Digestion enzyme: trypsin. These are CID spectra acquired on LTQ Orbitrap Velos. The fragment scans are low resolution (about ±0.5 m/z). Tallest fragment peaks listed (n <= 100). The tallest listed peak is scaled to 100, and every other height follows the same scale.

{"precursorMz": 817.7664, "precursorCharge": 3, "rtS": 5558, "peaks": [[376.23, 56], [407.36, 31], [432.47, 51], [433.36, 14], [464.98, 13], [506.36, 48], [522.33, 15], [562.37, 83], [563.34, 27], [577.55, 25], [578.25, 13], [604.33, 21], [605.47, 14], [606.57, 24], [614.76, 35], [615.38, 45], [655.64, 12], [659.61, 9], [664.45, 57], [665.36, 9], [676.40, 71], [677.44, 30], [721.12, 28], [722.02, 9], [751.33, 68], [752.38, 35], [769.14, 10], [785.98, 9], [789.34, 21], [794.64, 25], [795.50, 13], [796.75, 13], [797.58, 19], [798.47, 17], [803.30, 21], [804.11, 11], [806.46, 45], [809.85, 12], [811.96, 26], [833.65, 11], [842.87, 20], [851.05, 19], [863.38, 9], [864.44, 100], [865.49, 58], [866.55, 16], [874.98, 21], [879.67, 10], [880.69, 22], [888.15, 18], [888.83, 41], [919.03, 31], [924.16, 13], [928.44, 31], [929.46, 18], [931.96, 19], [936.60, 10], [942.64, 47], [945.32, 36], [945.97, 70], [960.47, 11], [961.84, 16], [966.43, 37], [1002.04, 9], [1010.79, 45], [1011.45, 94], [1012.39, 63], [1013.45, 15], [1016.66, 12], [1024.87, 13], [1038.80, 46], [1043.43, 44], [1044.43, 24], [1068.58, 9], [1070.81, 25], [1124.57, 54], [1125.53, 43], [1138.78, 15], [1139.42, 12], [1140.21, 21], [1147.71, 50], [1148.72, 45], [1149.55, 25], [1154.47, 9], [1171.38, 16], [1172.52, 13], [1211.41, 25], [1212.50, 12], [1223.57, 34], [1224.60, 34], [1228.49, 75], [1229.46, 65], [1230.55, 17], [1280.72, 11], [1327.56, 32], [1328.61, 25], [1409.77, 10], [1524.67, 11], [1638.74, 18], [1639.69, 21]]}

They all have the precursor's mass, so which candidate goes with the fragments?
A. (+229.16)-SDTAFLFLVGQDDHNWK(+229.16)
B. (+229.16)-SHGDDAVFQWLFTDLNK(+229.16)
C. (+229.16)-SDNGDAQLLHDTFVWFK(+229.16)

Option A.

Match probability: 0.99
Fragment ions: y1 (376.23); y4 2+ (407.36); y6 2+ (522.33); y2 (562.37); y2 iso1 (563.34); b4 (604.33); y8 2+ (614.76); y9 2+ (664.45); y3 (676.40); y3 iso1 (677.44); y10 2+ (721.12); b5 (751.33); b5 iso1 (752.38); y11 2+ (794.64); p-H2O 3+ (811.96); y12 2+ (851.05); b6 (864.44); b6 iso1 (865.49); b14 2+ (888.83); y5 (928.44); y5 iso1 (929.46); b15-H2O 2+ (936.60); b15 2+ (945.32); y14 2+ (960.47); y15 2+ (1010.79); b7 (1011.45); b7 iso1 (1012.39); b16 2+ (1038.80); y6 (1043.43); y6 iso1 (1044.43); b8 (1124.57); b8 iso1 (1125.53); y7-NH3 (1154.47); y7 (1171.38); y7 iso1 (1172.52); b9 (1223.57); y8 (1228.49); y8 iso1 (1229.46); b10 (1280.72); y9 (1327.56); y9 iso1 (1328.61); b13 (1638.74); b13 iso1 (1639.69)